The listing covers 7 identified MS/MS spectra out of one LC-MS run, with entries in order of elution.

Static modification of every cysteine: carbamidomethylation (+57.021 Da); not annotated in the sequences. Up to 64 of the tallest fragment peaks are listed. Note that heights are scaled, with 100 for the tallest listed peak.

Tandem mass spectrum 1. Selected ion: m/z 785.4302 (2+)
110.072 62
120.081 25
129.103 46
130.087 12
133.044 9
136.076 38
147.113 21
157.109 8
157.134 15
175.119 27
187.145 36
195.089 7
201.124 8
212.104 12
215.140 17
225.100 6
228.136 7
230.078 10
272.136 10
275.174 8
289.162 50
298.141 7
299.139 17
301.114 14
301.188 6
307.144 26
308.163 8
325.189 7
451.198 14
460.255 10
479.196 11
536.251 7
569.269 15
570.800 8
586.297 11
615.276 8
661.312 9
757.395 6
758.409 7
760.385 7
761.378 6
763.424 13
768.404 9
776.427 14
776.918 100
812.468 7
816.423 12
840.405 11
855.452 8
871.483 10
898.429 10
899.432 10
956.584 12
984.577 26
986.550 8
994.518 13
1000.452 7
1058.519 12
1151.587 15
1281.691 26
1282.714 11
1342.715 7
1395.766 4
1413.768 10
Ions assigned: 133.044 = imm. C(cam); 157.109 = y1-H2O; 175.119 = y1; 228.136 = internal AGV; 272.136 = y2-NH3; 289.162 = y2; 298.141 = internal PAE; 569.269 = y5-NH3; 586.297 = y5; 758.409 = b7; 776.427 = p-H2O(2+); 776.918 = p-NH3(2+); 812.468 = y7; 871.483 = b8; 984.577 = b9; 1281.691 = b12; 1342.715 = y12; 1395.766 = b13; 1413.768 = y13
Assignment: RAGVTCIILPAENR
Match confidence: firm, 99%
Calculated monoisotopic mass: 1568.8457 Da

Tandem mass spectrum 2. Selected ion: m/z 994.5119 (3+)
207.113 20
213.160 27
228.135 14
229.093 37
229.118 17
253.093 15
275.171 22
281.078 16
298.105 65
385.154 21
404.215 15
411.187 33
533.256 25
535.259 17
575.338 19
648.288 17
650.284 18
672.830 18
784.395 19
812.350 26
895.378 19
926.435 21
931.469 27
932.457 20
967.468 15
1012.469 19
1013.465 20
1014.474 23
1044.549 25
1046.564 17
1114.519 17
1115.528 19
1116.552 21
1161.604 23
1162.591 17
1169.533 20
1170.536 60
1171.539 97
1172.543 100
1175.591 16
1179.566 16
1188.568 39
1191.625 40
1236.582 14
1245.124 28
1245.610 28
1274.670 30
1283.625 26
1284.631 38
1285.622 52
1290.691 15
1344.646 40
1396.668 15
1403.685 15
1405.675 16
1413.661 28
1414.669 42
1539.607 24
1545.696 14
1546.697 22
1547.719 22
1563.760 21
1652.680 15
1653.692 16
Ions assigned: 229.118 = b2; 1046.564 = y9; 1161.604 = y10; 1191.625 = b11; 1274.670 = y11; 1290.691 = b12; 1546.697 = y13-NH3; 1563.760 = y13
Assignment: EVVKHPSVESVVQCEIDEDVIEVSKK
Match confidence: good, 90%
Calculated monoisotopic mass: 2980.5063 Da

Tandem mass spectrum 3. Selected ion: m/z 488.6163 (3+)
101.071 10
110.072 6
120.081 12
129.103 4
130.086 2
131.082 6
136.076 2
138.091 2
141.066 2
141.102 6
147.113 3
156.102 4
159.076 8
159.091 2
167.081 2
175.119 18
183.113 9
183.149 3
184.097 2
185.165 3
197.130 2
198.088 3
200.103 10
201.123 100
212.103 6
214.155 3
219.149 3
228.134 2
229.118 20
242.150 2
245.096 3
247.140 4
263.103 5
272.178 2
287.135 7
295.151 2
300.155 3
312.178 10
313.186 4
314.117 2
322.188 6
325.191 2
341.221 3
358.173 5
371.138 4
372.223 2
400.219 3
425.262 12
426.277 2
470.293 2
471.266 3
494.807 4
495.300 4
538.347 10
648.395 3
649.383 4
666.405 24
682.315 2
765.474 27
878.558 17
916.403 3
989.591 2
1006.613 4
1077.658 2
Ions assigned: 101.071 = imm. Q; 110.072 = imm. H; 131.082 = internal AS-CO; 141.066 = internal AS-H2O; 159.076 = internal AS; 175.119 = y1; 200.103 = internal AQ; 201.123 = a2; 214.155 = internal QL-CO; 228.134 = internal VQ; 229.118 = b2; 242.150 = internal QL; 287.135 = internal SAQ; 295.151 = y2-NH3; 300.155 = b3; 312.178 = y2; 313.186 = internal AQL; 325.191 = y5-NH3(2+); 341.221 = internal QLV; 358.173 = internal ASAQ; 400.219 = internal SAQL; 425.262 = y3; 495.300 = y8-NH3(2+); 538.347 = y4; 649.383 = y5-NH3; 666.405 = y5; 765.474 = y6; 878.558 = y7; 989.591 = y8-NH3; 1006.613 = y8; 1077.658 = y9
Assignment: DLASAQLVQILHR
Match confidence: firm, 99%
Calculated monoisotopic mass: 1462.8256 Da

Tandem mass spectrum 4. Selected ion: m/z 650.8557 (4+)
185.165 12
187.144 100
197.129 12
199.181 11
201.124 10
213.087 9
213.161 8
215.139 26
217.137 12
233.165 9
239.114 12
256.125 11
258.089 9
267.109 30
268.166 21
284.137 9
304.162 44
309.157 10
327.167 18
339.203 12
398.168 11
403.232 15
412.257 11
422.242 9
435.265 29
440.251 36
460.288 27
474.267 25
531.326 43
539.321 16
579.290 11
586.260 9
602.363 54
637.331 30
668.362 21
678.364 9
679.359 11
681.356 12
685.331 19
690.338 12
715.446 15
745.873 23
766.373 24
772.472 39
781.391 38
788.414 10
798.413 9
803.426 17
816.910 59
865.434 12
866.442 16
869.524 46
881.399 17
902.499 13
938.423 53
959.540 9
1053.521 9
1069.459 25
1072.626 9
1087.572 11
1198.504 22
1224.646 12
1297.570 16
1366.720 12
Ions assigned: 239.114 = a2; 267.109 = b2; 268.166 = internal AVP; 339.203 = internal AAVP; 412.257 = internal LGQL; 435.265 = y9(2+); 460.288 = y4; 531.326 = y5; 586.260 = b5; 602.363 = y6; 681.356 = b12(2+); 685.331 = b6; 715.446 = y7; 745.873 = b13(2+); 772.472 = y8; 781.391 = b14(2+); 798.413 = b7; 816.910 = b15(2+); 866.442 = b16(2+); 869.524 = y9; 1224.646 = b11
Assignment: HEVGYVLGQLQHEAAVPGLAATLAR
Match confidence: firm, 99%
Calculated monoisotopic mass: 2599.3871 Da
Likely interfering peptide: TIPGTALVEMGDEYAVER, charge 3, m/z 650.99; its peaks: 215.139 = b2; 304.162 = y2; 403.232 = y3; 474.267 = y4; 637.331 = y5; 766.373 = y6; 881.399 = y7; 938.423 = y8; 1069.459 = y9; 1198.504 = y10; 1297.570 = y11

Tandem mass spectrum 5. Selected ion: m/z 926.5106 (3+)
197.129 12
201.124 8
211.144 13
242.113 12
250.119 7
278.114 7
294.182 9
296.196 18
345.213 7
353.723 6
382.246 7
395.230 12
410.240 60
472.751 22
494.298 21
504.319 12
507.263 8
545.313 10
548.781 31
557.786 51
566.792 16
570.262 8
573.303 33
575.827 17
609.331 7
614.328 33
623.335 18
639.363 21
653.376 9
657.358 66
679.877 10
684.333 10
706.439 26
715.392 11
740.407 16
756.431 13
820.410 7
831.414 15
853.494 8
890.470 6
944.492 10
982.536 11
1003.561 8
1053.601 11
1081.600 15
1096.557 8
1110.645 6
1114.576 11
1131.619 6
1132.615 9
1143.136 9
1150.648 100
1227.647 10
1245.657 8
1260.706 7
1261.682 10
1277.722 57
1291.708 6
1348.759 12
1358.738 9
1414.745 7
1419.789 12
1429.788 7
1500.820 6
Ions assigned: 197.129 = internal PV; 201.124 = internal LS; 296.196 = internal PVV; 472.751 = b9(2+); 507.263 = b10-H2O(2+); 557.786 = b11-H2O(2+); 566.792 = b11(2+); 614.328 = b12-H2O(2+); 623.335 = b12(2+); 639.363 = y11(2+); 653.376 = y5; 679.877 = b13(2+); 715.392 = b14(2+); 740.407 = y6; 831.414 = b8; 853.494 = y7; 944.492 = b9; 982.536 = y8; 1081.600 = y9; 1114.576 = b11-H2O; 1131.619 = b22(2+); 1227.647 = b12-H2O; 1245.657 = b12; 1260.706 = y11-NH3; 1277.722 = y11; 1348.759 = y12; 1358.738 = b13; 1419.789 = y13; 1429.788 = b14; 1500.820 = b15
Assignment: DTAVHHAVLSTLIAAPVVEISHQLQK
Match confidence: good, 90%
Calculated monoisotopic mass: 2776.5236 Da

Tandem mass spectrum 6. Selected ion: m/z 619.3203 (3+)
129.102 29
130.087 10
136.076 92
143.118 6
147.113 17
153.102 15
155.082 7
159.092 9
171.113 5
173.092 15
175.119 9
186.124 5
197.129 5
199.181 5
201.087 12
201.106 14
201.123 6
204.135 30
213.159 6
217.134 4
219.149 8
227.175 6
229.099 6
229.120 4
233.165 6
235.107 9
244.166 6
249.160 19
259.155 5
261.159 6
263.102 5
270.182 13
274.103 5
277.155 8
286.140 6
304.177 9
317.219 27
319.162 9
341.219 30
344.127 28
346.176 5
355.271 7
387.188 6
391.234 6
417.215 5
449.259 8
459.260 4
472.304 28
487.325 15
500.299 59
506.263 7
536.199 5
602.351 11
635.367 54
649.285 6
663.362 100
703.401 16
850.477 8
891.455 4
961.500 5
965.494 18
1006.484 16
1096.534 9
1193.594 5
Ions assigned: 129.102 = y1-H2O; 130.087 = y1-NH3; 136.076 = imm. Y; 143.118 = internal GI-CO; 147.113 = y1; 171.113 = internal GI; 186.124 = y2-H2O; 197.129 = internal PV; 199.181 = internal II-CO; 201.106 = internal PM-CO; 204.135 = y2; 227.175 = internal II; 229.099 = internal PM; 235.107 = internal DF-CO; 244.166 = y5(2+); 263.102 = internal DF; 274.103 = internal TDG; 286.140 = internal DGI; 304.177 = b2; 317.219 = y3; 341.219 = internal GIIG; 344.127 = internal PMD; 387.188 = internal TDGI; 472.304 = a4; 487.325 = y5; 500.299 = b4; 602.351 = y6; 635.367 = a5; 663.362 = b5; 703.401 = y7; 891.455 = b7; 965.494 = y9; 1006.484 = b8; 1096.534 = y10; 1193.594 = y11
Assignment: RFPVYPMDFTDGIIGK
Match confidence: firm, 99%
Calculated monoisotopic mass: 1854.9338 Da

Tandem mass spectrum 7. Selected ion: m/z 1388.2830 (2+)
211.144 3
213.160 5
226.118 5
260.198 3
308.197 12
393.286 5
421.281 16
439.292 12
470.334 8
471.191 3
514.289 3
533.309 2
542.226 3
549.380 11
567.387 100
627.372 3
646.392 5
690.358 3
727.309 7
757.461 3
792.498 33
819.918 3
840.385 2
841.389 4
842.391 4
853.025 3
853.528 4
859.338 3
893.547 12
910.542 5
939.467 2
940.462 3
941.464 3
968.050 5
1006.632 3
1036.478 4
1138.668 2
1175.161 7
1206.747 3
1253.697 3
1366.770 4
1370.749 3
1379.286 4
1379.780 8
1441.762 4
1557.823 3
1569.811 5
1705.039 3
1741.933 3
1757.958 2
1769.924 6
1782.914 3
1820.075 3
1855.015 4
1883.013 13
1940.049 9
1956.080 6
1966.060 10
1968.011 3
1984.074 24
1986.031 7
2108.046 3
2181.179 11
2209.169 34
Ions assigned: 211.144 = internal PL; 213.160 = b2; 226.118 = internal PQ; 260.198 = y2; 308.197 = internal PPL; 421.281 = internal PPLL; 470.334 = y4; 514.289 = b5; 533.309 = internal PQPPL; 567.387 = y5; 627.372 = b6; 646.392 = internal PQPPLL; 792.498 = y7; 819.918 = b15-H2O(2+); 853.025 = y15(2+); 853.528 = y15(2+) iso1; 893.547 = y8; 910.542 = y16(2+); 968.050 = y17(2+); 1006.632 = y9; 1175.161 = y21(2+); 1206.747 = y11; 1379.286 = p-H2O(2+); 1379.780 = p-H2O(2+) iso1; 1441.762 = b13; 1569.811 = b14; 1705.039 = y15; 1741.933 = a16; 1769.924 = b16; 1820.075 = y16; 1855.015 = a17; 1883.013 = b17; 1966.060 = b18-H2O; 1984.074 = b18; 2181.179 = a20; 2209.169 = b20
Assignment: VLVDSLVDDDRTLQSLLTPQPPLLK
Match confidence: firm, 99%
Calculated monoisotopic mass: 2774.5430 Da

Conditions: Source species: Mus musculus. Experimental condition: genotype: wild type. Cleaved with trypsin. How were the ions fragmented? By HCD.